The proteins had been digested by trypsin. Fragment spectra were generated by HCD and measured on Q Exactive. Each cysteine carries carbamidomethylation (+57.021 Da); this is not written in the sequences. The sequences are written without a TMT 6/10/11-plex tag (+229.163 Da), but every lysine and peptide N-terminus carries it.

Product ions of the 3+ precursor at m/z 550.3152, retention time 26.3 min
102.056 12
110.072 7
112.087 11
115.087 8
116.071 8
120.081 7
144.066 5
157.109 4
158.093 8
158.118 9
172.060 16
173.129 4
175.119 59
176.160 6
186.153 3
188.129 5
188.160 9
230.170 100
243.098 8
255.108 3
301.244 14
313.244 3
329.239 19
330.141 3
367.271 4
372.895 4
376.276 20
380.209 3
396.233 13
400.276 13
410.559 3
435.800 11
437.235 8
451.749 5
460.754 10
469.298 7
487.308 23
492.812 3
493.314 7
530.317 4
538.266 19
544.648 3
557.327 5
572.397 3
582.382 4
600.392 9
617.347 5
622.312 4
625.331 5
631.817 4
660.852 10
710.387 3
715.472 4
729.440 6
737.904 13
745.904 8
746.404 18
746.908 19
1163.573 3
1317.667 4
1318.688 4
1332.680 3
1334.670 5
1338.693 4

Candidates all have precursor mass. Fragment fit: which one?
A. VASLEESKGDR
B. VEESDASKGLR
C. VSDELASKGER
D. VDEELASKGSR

A fits best.

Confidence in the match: firm, 99%
Peak labels: 230.170 -> intact tag, 175.119 -> y1, 487.308 -> b3, 329.239 -> b1, 301.244 -> a1, 396.233 -> y5 2+, 400.276 -> b2, 102.056 -> immonium E, 112.087 -> immonium R-NH3, 460.754 -> y6 2+, 660.852 -> y10 2+, 600.392 -> b4, 158.093 -> y1-NH3, 469.298 -> b3-H2O, 729.440 -> b5, 451.749 -> y6-H2O 2+, 625.331 -> y9 2+, 617.347 -> int(SKGD), 157.109 -> y1-H2O, 582.382 -> b4-H2O, 530.317 -> int(KGD), 330.141 -> y3-NH3, 572.397 -> a4